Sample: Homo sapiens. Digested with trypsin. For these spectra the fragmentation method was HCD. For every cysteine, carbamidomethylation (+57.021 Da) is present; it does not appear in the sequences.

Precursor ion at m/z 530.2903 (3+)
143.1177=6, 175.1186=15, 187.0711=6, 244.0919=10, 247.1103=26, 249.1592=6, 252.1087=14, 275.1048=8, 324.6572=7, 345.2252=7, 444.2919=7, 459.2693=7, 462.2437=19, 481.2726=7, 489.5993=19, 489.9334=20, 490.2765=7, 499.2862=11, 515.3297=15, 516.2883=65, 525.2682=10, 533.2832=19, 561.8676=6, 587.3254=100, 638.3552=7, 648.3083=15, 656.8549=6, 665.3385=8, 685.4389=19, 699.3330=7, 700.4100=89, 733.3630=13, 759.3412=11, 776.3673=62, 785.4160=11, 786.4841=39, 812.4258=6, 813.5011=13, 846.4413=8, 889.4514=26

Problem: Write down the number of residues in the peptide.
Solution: A total of 15 residues.

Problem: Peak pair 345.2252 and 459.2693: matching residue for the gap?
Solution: Taking the difference yields 114.0441, in agreement with asparagine (N), residue mass 114.0429.

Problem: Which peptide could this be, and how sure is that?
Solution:
  (carb)-HAPLADQILAGNAVR (99%)

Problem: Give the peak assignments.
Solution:
* 175.1186 = y1
* 345.2252 = y3
* 459.2693 = y4
* 516.2883 = y5
* 587.3254 = y6
* 700.4100 = y7
* 252.1087 = b2
* 462.2437 = b4
* 533.2832 = b5
* 648.3083 = b6
* 324.6572 = b6++
* 776.3673 = b7
* 889.4514 = b8
* 759.3412 = b7-NH3
* 187.0711 = internal AD
* 244.0919 = internal DQ
* 525.2682 = internal PLADQ

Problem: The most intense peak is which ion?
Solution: The peak at m/z 587.3254 is y6: the last 6 residues (AGNAVR), charge 1+.

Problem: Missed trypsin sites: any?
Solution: None present.

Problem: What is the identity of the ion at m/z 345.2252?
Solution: The peak at m/z 345.2252 is assigned to y3, which represents the last 3 residues (AVR), charge 1+.

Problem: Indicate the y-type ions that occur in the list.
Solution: y1, y3, y4, y5, y6 and y7.